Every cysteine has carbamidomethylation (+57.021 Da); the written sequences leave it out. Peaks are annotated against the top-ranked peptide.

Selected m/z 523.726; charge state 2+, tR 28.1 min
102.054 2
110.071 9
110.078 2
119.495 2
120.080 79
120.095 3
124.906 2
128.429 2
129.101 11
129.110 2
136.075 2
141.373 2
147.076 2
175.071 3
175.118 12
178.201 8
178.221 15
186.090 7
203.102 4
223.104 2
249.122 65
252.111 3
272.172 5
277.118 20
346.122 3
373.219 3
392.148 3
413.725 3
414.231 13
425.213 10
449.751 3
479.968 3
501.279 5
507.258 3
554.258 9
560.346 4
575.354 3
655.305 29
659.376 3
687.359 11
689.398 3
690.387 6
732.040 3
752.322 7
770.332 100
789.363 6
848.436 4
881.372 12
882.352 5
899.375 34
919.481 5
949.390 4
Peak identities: 175.118: y1; 425.213: y3; 554.258: y4; 655.305: y5; 770.332: y6; 899.375: y7; 277.118: b2; 392.148: b3; 752.322: y6-18; 881.372: y7-18; 882.352: y7-17; 249.122: a2; 346.122: int(EDT); 102.054: immonium E; 120.080: immonium F; 136.075: immonium Y
Rank 1: FEDTESYR (99%)
Modified residues: none
Elemental formula: C45H63N11O18
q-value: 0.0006
Precursor neutral mass: 1045.437 Da
Specificity: one end was not made by the enzyme
Residues whose order the peaks leave open: S6-Y7

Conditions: Taxon: Macaca mulatta. Recorded for this sample: material: depleted plasma; health: cortical injury of primary motor cortex; time: 14 days after injury (before second infusion). The proteins were cleaved with trypsin. Setup: Orbitrap Fusion Lumos, HCD.